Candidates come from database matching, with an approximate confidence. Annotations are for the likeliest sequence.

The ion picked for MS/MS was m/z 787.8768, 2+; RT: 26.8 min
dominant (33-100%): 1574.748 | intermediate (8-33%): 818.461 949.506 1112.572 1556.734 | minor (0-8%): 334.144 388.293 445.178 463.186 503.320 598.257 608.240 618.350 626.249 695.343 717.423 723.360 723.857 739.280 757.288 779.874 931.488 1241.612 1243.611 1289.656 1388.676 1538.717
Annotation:
388.293,y3
503.320,y4
618.350,y5
717.423,y6
818.461,y7
949.506,y8
1112.572,y9
1241.612,y10
1388.676,y11
723.360,y12 2+
334.144,b3
463.186,b4
626.249,b5
757.288,b6
931.488,y8-H2O
445.178,b4-H2O
608.240,b5-H2O
739.280,b6-H2O
598.257,a5
1574.748,precursor
First choice: EGFEYMTVDDLKK
Confidence: very strong
Not ruled out: -
Mods: none
Elemental formula: C70H107N15O24S
Monoisotopic mass: 1573.7334 Da
Cleavages seen: 10 of 12
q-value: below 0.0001

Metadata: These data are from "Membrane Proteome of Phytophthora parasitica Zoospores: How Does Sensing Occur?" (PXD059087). Organism: Phytophthora nicotianae. Conditions of this sample: material: zoospore flagella membrane fraction; time: zoospore stage; medium: V8 liquid medium, then 2% water agar for 7 days, zoospores released in water; extract: membrane-enriched (Mem-PER), SDS-PAGE gel band in-gel tryptic digest. Cleavage enzyme: trypsin. Source instrument: timsTOF Pro.